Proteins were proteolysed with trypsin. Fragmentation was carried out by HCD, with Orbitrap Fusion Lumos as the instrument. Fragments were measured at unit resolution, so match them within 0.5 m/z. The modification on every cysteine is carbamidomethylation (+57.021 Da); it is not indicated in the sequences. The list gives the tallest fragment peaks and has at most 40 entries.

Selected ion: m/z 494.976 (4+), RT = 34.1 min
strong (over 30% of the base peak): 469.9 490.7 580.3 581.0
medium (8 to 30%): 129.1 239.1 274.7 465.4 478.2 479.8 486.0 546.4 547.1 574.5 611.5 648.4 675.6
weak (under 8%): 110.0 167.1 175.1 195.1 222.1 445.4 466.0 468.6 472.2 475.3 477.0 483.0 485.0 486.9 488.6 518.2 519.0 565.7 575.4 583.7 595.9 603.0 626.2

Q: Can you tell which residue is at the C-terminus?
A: That is arginine (R).

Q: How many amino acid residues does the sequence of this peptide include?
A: 16 residues in total.

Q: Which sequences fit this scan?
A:
1. THTGERPYPCTECGRR [99%]

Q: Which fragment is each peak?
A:
175.1,y1 +R
274.7,y4++ +CGR
469.9,y7++ +CTE
518.2,y8++ +P
648.4,y10++ +PY
580.3,y14+++
239.1,b2 +TH
490.7,p-H2O++++
110.0,imm H

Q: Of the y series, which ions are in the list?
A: y1, y4, y7, y8, y10 and y14.

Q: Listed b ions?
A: b2.

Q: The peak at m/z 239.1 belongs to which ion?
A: m/z 239.1 is assigned as b2, that is, the first 2 residues (TH), charge 1+.

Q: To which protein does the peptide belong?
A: Zinc finger protein 771 (Znf771, Q8BJ90), residues 252 to 267.